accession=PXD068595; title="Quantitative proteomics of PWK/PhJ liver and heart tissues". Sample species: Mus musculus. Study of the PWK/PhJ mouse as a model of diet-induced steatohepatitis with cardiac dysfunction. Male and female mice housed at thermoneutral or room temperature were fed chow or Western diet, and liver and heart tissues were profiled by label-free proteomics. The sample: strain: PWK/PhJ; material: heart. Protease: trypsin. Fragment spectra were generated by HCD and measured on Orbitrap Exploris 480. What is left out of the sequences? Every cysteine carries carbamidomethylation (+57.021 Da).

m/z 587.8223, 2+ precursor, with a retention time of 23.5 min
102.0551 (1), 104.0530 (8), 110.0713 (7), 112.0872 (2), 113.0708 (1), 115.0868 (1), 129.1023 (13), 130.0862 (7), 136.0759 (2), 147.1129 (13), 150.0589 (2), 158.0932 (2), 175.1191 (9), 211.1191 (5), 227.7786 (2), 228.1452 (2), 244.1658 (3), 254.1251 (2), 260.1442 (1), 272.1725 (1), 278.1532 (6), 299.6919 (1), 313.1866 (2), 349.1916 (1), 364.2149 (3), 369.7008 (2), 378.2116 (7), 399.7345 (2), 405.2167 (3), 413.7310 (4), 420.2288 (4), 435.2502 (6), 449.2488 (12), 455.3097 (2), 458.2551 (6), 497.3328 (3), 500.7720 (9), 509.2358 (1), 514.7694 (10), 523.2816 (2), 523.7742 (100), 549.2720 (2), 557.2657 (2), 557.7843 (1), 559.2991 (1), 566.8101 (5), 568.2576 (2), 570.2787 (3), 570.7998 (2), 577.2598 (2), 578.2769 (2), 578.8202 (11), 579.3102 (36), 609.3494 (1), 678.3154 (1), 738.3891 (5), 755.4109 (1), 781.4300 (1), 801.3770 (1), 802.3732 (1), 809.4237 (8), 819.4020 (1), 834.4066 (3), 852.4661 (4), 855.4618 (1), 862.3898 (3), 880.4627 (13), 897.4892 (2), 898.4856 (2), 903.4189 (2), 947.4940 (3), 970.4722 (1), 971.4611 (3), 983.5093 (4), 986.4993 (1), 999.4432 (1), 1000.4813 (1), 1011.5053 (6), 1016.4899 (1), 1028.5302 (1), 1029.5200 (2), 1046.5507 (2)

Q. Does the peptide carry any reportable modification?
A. Nope.

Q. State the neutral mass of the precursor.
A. Taking the proton mass 1.00728 off the m/z and then multiplying by 2 gives 1173.630 Da.

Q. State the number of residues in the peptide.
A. Peptide length = 10 residues.

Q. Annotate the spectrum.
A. 147.1129 y1 +K, 278.1532 y2 +M, 349.1916 y3 +A, 420.2288 y4 +A, 549.2720 y5 +E, 678.3154 y6 +E, 834.4066 y7 +R, 947.4940 y8 +L, 228.1452 b2 +AR, 497.3328 b4 +LR, 755.4109 b6 +EE, 378.2116 b6++, 413.7310 b7++ +A, 897.4892 b8 +A, 449.2488 b8++, 1028.5302 b9 +M, 514.7694 b9++, 129.1023 y1-H2O, 130.0862 y1-NH3, 260.1442 y2-H2O, 211.1191 b2-NH3, 609.3494 b5-NH3, 738.3891 b6-NH3, 369.7008 b6-NH3++, 809.4237 b7-NH3, 405.2167 b7-NH3++, 880.4627 b8-NH3, 1011.5053 b9-NH3, 578.8202 precursor-H2O++, 579.3102 precursor-NH3++, 102.0551 immonium E, 104.0530 immonium M, 112.0872 immonium R-NH3

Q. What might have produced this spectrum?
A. {"ARLREEAAMK": 0.99}

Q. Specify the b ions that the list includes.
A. b2, b4, b6, b7, b8 and b9.